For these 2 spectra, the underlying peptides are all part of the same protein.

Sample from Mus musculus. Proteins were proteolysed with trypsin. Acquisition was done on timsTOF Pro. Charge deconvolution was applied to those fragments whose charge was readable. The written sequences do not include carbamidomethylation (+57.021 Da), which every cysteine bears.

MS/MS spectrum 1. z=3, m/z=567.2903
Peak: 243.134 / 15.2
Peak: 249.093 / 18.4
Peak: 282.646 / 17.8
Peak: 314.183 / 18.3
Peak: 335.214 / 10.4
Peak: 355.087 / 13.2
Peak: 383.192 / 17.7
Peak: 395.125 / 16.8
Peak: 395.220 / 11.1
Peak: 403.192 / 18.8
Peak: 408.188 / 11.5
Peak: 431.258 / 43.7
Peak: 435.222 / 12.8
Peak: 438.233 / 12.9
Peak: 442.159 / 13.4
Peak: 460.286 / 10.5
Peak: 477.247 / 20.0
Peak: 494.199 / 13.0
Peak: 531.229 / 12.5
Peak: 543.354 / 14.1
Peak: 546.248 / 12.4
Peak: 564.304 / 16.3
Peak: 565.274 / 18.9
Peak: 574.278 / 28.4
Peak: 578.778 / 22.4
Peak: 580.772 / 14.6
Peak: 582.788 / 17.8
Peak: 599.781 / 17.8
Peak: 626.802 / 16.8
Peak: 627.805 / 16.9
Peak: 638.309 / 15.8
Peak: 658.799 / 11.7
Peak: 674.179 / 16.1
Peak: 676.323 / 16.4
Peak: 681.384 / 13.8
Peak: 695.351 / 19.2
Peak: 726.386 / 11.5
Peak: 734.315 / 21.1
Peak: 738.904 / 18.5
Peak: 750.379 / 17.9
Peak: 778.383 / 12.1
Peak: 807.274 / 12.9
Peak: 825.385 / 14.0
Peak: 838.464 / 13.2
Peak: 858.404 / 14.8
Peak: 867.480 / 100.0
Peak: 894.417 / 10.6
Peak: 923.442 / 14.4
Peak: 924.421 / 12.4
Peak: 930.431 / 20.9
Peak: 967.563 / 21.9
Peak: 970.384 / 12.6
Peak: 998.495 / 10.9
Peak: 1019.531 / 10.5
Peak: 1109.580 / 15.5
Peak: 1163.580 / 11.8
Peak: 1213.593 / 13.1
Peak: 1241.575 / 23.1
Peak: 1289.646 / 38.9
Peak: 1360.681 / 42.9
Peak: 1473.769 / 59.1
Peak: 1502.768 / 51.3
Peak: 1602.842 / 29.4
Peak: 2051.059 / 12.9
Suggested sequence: PELAYCVWHIQVGK
Match probability: 0.95
Other candidates: nothing close
Ions assigned: y4 431.258; y7 867.480; y10 1289.646; y11 1360.681; y12 1473.769; b5 574.278; b6 734.315

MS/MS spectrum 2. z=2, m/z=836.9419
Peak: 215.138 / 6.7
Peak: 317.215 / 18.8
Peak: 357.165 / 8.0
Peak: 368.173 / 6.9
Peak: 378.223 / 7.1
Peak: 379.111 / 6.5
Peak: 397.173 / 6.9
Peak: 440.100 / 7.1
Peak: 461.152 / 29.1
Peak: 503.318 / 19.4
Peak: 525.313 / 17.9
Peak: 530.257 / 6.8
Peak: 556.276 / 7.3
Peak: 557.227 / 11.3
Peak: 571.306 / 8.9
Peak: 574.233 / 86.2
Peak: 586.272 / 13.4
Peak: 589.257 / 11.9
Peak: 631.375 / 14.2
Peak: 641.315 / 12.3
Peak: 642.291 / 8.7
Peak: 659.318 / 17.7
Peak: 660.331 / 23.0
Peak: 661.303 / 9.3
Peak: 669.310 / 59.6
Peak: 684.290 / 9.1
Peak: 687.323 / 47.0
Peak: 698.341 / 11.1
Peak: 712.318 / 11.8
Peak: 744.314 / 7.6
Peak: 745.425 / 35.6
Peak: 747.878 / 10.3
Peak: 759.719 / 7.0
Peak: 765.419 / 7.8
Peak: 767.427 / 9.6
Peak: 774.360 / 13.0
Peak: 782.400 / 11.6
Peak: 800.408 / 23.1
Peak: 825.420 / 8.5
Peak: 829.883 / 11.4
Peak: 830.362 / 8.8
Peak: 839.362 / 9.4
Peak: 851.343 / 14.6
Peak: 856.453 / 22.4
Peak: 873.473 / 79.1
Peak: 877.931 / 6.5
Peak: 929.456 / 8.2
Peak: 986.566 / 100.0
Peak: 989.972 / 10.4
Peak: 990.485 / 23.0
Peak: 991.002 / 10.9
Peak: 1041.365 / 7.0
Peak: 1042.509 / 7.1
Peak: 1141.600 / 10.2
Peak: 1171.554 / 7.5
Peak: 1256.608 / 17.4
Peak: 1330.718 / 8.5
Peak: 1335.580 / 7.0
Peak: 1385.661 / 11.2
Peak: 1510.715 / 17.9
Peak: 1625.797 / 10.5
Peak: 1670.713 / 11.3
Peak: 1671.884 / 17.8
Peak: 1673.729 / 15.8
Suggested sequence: ITEDDIIQNQSVLGK
Match probability: 0.99
Other candidates: nothing close
Ions assigned: y3 317.215; y5 503.318; y6 631.375; y7 745.425; y8 873.473; y9 986.566; b2 215.138; b5 574.233; b6 687.323; b7 800.408; b9 1042.509; y8-NH3 856.453; b6-H2O 669.310; b7-H2O 782.400; int TEDD 461.152

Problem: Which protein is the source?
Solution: CUB and zona pellucida-like domain-containing protein 1 (Cuzd1, P70412).

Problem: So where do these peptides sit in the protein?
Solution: PELAYCVWHIQVGK (175-188), ITEDDIIQNQSVLGK (378-392).

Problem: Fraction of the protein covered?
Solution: Residues covered: 29; residues in the protein: 607; coverage: 5%.